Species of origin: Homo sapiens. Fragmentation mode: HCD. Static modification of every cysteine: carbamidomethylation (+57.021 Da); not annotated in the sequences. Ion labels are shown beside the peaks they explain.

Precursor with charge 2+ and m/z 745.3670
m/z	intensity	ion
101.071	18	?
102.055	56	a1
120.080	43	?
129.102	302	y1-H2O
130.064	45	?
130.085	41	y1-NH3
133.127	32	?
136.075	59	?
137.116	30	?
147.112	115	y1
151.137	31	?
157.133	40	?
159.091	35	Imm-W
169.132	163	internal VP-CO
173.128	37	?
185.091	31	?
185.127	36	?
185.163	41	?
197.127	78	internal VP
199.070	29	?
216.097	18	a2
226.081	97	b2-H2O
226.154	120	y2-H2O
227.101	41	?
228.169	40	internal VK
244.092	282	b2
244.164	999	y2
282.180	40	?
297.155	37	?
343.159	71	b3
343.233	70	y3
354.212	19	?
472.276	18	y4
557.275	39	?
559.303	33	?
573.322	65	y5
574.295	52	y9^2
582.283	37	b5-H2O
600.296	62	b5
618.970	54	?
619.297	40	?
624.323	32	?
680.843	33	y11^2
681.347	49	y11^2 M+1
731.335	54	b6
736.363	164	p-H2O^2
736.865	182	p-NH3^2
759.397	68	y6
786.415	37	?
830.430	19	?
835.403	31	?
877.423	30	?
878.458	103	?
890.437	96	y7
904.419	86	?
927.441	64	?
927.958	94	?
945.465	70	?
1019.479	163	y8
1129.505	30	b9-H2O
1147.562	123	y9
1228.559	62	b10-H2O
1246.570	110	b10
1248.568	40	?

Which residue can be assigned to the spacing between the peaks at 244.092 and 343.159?
The two peaks differ by 99.067; this matches valine (V), residue mass 99.068.

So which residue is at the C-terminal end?
Lysine, i.e. K.

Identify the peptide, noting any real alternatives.
#1 ENVKEMWTEVPK, very high, 99%

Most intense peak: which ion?
Ion: y2. m/z: 244.164. Corresponds to the last 2 residues (PK), charge 1+.